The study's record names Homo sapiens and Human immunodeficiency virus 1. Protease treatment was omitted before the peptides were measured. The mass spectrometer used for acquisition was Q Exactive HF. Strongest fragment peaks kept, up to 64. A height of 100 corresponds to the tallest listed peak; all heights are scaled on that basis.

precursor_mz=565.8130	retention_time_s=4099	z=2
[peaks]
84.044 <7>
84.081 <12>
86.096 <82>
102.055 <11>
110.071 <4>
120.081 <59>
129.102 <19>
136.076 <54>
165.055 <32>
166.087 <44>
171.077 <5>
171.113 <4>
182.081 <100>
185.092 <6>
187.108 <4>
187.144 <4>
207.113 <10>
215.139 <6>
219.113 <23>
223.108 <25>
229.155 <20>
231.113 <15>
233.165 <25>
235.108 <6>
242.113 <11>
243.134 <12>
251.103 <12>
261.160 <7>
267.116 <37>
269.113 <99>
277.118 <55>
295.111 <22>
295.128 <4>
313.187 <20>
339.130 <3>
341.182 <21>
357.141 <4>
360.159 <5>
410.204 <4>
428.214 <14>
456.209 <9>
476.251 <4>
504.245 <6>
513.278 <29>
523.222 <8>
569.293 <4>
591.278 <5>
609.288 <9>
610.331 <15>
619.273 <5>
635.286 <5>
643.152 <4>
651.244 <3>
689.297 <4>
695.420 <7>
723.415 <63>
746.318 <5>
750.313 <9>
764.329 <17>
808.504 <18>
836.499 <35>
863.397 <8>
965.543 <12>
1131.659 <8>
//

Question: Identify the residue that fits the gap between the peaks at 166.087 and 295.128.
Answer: A difference of 129.041 is observed; it matches glutamate (E), residue mass 129.043.

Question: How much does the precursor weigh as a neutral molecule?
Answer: The expression (m/z − 1.00728) × 2 evaluates to 1129.611 Da.

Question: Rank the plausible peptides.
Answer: RIQDPLIEF
Posterior probability: 0.99

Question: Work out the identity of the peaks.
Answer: [(166.09, "y1+"), (295.13, "y2+"), (513.28, "b4+"), (610.33, "b5+"), (723.42, "b6+"), (836.50, "b7+"), (965.54, "b8+"), (277.12, "y2-H2O+"), (695.42, "a6+"), (808.50, "a7+"), (84.04, "immonium E-H2O"), (86.10, "immonium L/I"), (102.06, "immonium E"), (120.08, "immonium F")]

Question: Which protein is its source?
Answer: Transcription elongation factor SPT6 (SUPT6H, Q7KZ85, Homo sapiens), residues 919 to 927.

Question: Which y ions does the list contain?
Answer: y1 and y2.